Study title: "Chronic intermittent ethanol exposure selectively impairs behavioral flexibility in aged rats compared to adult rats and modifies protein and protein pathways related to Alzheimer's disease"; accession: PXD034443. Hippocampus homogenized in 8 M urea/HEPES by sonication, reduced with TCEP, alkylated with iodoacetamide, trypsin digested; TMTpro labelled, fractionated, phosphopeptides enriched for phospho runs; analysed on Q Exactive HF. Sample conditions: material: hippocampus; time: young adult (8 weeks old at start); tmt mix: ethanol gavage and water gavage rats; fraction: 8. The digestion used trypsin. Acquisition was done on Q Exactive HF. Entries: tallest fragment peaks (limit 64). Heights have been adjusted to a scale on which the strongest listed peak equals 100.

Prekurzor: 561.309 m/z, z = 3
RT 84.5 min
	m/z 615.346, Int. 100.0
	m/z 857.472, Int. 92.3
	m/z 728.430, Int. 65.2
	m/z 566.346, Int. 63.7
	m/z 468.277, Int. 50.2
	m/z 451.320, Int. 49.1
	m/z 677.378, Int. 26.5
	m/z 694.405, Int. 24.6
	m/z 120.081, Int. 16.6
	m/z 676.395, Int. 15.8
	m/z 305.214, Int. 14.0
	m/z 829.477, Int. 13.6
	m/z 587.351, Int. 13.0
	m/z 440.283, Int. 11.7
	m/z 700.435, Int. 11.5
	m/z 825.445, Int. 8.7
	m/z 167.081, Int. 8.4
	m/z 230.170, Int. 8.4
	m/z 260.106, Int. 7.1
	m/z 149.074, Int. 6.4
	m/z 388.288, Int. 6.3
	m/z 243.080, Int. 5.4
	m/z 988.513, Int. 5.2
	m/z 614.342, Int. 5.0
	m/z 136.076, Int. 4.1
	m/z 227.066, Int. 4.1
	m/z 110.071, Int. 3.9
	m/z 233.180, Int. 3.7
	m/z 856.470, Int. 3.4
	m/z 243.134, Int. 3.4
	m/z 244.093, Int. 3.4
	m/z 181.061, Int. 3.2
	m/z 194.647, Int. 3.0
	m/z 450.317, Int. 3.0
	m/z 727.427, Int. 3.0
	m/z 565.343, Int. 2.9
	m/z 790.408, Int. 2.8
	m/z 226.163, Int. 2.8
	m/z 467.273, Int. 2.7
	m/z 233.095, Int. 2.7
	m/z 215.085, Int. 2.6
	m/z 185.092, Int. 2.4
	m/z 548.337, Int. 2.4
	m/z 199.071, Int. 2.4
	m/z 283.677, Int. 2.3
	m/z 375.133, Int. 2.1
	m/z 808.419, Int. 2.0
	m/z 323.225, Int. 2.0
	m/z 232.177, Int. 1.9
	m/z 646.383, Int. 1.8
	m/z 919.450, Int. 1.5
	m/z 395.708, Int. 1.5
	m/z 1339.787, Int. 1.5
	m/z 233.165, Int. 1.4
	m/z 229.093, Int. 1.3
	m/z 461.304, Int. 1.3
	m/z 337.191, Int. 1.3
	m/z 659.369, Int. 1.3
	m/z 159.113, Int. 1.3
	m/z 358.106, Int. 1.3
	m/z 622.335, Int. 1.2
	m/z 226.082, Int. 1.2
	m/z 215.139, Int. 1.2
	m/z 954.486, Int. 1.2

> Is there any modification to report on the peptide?
Yes, the peptide has a TMTpro tag on the N-terminus and a TMTpro tag on K8.

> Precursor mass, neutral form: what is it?
Neutral mass = 3 × (m/z − 1.00728) = 1680.905 Da.

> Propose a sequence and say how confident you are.
[TMTpro]-YFLEMQDK[TMTpro] [confident, 99%]

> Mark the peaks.
120.081 immonium F, 136.076 immonium Y, 215.139 int. LE-CO, 226.163 y1++, 243.134 int. LE, 244.093 int. QD, 260.106 int. MQ, 283.677 y2++, 305.214 cleaved tag, 375.133 int. MQD, 440.283 a1, 451.320 y1, 468.277 b1, 548.337 y2-H2O, 566.346 y2, 587.351 a2, 615.346 b2, 676.395 y3-H2O, 677.378 y3-NH3, 694.405 y3, 700.435 a3, 728.430 b3, 808.419 y4-NH3, 825.445 y4, 829.477 a4, 857.472 b4, 954.486 y5, 988.513 b5

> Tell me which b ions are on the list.
b1, b2, b3, b4 and b5.

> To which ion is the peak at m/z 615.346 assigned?
The identity of the m/z 615.346 peak is b2: the first 2 residues (YF), charge 1+.

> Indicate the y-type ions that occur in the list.
y1, y2, y3, y4 and y5.

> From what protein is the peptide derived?
non-specific serine/threonine protein kinase (Mast3, A0A8I6A5R8), residues 269 to 276.